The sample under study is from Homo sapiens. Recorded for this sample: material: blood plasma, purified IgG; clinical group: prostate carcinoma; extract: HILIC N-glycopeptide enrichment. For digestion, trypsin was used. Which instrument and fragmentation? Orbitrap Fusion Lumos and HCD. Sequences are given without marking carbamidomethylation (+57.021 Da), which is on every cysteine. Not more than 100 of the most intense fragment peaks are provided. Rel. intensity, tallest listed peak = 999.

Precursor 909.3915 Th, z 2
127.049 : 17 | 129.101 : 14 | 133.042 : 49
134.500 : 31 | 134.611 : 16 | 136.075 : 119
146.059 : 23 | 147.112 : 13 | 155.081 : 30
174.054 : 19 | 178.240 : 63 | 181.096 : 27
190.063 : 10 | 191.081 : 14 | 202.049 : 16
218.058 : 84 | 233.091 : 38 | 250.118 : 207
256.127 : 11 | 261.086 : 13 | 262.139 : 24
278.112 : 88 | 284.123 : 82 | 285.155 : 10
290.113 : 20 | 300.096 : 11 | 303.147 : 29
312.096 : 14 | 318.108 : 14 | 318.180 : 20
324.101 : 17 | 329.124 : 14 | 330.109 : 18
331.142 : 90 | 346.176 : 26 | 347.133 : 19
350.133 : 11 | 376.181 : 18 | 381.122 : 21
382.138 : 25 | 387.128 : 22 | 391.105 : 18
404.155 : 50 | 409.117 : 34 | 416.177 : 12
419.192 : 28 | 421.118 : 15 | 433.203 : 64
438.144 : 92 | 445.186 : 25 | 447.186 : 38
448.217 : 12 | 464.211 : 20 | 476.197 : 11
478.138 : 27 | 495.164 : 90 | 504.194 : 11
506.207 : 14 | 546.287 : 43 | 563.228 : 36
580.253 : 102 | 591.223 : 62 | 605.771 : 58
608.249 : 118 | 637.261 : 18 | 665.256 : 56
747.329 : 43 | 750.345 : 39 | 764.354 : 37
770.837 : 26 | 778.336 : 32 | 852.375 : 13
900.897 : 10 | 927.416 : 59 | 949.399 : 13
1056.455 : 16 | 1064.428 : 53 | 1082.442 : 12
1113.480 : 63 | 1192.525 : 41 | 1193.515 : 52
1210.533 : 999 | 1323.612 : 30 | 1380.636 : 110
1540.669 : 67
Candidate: NYCGLPGEYW[+31.9898]LGNDK (prob. 90%)
Modifications: dioxidation on W10
Theoretical neutral mass: 1816.7726 Da
Precursor error: -2.3 ppm
Intensity explained: 79%
Bond coverage: 14 of 14
Protein match: Fibrinogen beta chain (FGB, P02675)
Location: 314-328
Neutral mass: 1816.768 Da
Fragment ions: 1210.533 y10, 250.118 a2, 136.075 imm. Y, 608.249 b5, 1380.636 y12, 580.253 a5, 438.144 b3, 331.142 internal CGL, 495.164 b4, 278.112 b2, 218.058 internal CG, 284.123 internal PGE, 1540.669 y13, 433.203 y4, 1113.480 y9, 591.223 b5-NH3, 927.416 y7, 605.771 y10++, 665.256 internal PGEYW[+31.9898], 1193.515 y10-NH3, 133.042 imm. C(cam), 546.287 y5, 747.329 y6-NH3, 1192.525 y10-H2O, 447.186 internal PGEY, 764.354 y6, 778.336 internal PGEYW[+31.9898]L, 1323.612 y11, 155.081 internal PG, 478.138 b4-NH3, 770.837 y13++, 382.138 internal YW[+31.9898], 262.139 y2, 381.122 internal YCG, 464.211 y7++, 376.181 y3, 324.101 internal YC, 1056.455 y8, 421.118 b3-NH3, 129.101 y1-H2O, 147.112 y1, 852.375 y14++, 261.086 b2-NH3, 416.177 y4-NH3, 350.133 internal GEY, 285.155 internal LGN, 190.063 internal CG-CO